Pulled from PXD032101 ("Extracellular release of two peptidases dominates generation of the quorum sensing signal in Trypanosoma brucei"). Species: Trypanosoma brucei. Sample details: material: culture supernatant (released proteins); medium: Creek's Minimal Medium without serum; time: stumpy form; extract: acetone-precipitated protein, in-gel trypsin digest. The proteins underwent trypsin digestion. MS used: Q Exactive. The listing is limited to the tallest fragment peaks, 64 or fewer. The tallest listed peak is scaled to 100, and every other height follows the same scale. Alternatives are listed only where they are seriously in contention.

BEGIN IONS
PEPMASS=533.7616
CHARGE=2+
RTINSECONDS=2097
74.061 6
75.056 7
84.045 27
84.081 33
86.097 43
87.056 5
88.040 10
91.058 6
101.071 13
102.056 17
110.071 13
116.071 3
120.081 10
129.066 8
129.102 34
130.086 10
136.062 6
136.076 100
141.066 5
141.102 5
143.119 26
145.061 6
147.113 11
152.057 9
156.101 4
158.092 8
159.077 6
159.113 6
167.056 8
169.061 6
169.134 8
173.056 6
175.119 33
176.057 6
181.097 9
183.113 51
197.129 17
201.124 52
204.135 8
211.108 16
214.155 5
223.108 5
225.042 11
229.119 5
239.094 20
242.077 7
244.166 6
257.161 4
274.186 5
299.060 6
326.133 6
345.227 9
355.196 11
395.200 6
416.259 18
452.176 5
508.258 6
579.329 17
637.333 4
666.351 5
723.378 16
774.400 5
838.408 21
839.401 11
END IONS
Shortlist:
#1 EVDGSYAAVR, 0.99
Modifications: none; Calculated mass: 1065.5091 Da; Precursor mass error: -0.4 ppm; Cleavages seen: 8 of 9; Protein match: 60S ribosomal protein L5, putative (Tb09.244.2730, Q38CY8); Residues: 124-133; Organism: Trypanosoma brucei; Observed mass: 1065.509 Da; Order not shown by the fragments: E1-V2
Fragment matches: 84.045 (imm. E-H2O), 88.040 (imm. D), 102.056 (a1), 136.076 (imm. Y), 158.092 (y1-NH3), 175.119 (y1), 201.124 (a2), 211.108 (b2-H2O), 229.119 (b2), 257.161 (y2-NH3), 274.186 (y2), 326.133 (b3-H2O), 345.227 (y3), 416.259 (y4), 579.329 (y5), 666.351 (y6), 723.378 (y7), 838.408 (y8)